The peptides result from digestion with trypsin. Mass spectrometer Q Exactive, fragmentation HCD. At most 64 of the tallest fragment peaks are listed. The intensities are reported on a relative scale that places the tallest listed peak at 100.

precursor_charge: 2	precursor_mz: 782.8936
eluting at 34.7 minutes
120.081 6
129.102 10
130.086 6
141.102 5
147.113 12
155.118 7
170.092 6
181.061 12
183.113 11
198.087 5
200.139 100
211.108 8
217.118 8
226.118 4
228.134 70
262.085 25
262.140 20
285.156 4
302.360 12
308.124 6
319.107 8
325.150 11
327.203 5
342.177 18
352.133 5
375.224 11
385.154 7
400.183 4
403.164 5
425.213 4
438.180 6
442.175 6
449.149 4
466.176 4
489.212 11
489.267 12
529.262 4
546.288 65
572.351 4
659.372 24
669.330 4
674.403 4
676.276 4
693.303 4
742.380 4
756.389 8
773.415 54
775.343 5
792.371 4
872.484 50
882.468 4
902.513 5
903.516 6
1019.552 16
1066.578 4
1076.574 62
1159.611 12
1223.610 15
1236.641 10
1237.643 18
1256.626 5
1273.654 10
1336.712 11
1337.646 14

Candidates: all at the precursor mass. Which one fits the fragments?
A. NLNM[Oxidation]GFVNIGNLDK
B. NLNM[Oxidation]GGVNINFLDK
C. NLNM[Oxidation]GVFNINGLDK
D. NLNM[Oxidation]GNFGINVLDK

A, which is NLNM[Oxidation]GFVNIGNLDK.

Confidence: 99%
Assignments:
120.081  F immonium
129.102  y1-18
130.086  y1-17
147.113  y1
200.139  a2
211.108  b2-17
228.134  b2
262.085  int(NM[Oxidation])
262.140  y2
285.156  int(NIG)
319.107  int(NM[Oxidation]G)
325.150  b3-17
327.203  int(VNI)
342.177  b3
352.133  int(M[Oxidation]GF)
375.224  y3
400.183  int(GNLD)
425.213  b4-64
466.176  int(NM[Oxidation]GF)
489.212  b4
489.267  y4
529.262  y5-17
546.288  y5
659.372  y6
669.330  y12^2
676.276  b6-17
693.303  b6
756.389  y7-17
773.415  y7
775.343  b7-17
792.371  b7
872.484  y8
1019.552  y9
1076.574  y10
1159.611  y11-64
1223.610  y11
1273.654  y12-64
1337.646  y12